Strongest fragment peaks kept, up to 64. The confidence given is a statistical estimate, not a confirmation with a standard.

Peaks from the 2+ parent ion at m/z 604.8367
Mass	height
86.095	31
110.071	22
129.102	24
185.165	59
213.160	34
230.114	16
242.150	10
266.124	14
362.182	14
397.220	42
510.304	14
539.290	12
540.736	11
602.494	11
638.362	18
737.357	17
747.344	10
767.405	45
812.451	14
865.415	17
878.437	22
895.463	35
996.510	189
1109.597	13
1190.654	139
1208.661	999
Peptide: VLTQEQLHQL - near certain
Mods: none | Chemical formula: C53H89N15O17 | Intensity explained: 85% | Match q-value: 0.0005 | Protein: Dynactin subunit 1 (DCTN1, Q14203) | Position in protein: 1263-1272 | Protein's organism: Homo sapiens | Order taken from the database: H8-Q9
Marked peaks: [(397.220, "y3 +HQL"), (510.304, "y4 +L"), (638.362, "y5 +Q"), (767.405, "y6 +E"), (895.463, "y7 +Q"), (996.510, "y8 +T"), (1109.597, "y9 +L"), (213.160, "b2 +VL"), (812.451, "b7"), (539.290, "b9²⁺ +HQ"), (242.150, "y2-H2O"), (878.437, "y7-NH3"), (185.165, "a2"), (1208.661, "precursor"), (86.095, "immonium L/I"), (110.071, "immonium H")]

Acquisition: The sample comes from Homo sapiens. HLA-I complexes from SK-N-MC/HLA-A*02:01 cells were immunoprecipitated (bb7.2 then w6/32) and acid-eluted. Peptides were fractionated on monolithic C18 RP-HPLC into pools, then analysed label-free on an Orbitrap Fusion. The sample: run type: fraction series; strain: SK-N-MC expressing HLA-A*02:01; material: cells; health: Ewing sarcoma; treatment: untreated; extract: HLA class I peptides (bb7.2 immunoprecipitation); fraction: 8. Protease treatment was omitted before the peptides were measured. The instrument was Orbitrap Fusion.